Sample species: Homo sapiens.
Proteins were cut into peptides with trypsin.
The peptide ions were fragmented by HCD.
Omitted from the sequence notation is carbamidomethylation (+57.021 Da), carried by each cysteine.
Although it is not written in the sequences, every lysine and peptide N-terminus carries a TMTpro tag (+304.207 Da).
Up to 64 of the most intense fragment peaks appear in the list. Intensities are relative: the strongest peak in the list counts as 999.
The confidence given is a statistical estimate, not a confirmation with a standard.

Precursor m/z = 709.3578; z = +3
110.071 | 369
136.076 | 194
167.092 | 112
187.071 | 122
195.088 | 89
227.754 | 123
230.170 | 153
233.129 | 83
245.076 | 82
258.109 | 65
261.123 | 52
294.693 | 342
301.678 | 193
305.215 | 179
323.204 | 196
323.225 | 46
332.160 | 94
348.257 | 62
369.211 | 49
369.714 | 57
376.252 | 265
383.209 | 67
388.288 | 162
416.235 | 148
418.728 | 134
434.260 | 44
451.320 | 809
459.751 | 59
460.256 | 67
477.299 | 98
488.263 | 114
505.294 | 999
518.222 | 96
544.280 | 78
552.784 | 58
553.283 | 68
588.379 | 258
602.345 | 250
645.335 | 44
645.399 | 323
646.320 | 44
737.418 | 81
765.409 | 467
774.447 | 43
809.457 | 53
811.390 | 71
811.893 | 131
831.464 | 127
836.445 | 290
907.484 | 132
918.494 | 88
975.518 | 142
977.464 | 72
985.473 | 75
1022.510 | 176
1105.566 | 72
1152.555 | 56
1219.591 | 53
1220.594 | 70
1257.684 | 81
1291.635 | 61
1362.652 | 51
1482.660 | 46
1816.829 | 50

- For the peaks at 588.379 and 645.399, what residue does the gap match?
  The residue mass of glycine (G) is 57.021, which matches the gap of 57.020.

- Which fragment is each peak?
  451.320 y1; 588.379 y2; 294.693 y2^2; 645.399 y3; 323.204 y3^2; 774.447 y4; 831.464 y5; 416.235 y5^2; 918.494 y6; 459.751 y6^2; 975.518 y7; 488.263 y7^2; 552.784 y8^2; 1219.591 y9; 811.390 y13^2; 376.252 b1; 505.294 b2; 602.345 b3; 765.409 b4; 836.445 b5; 907.484 b6; 1022.510 b7; 348.257 a1; 477.299 a2; 737.418 a4; 167.092 internal-GH-CO; 187.071 internal-AD; 195.088 internal-GH; 233.129 internal-PY-CO; 245.076 internal-DE; 258.109 internal-AAD; 261.123 internal-PY; 332.160 internal-PYA; 518.222 internal-PYAAD; 110.071 imm. H; 136.076 imm. Y; 305.215 tag ion; 460.256 y6^2 iso1; 553.283 y8^2 iso1; 811.893 y13^2 iso1; 1220.594 y9 iso1

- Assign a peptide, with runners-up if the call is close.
  AEPYAADEGSGEGHK 0.99

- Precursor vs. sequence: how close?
  Since the calculated m/z is 709.3597, the error works out to -2.7 ppm.

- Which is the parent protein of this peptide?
  Ubiquitin carboxyl-terminal hydrolase 47 (USP47, Q96K76), residues 1036 to 1050.

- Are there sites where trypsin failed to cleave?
  None present.

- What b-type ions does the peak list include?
  b1, b2, b3, b4, b5, b6 and b7.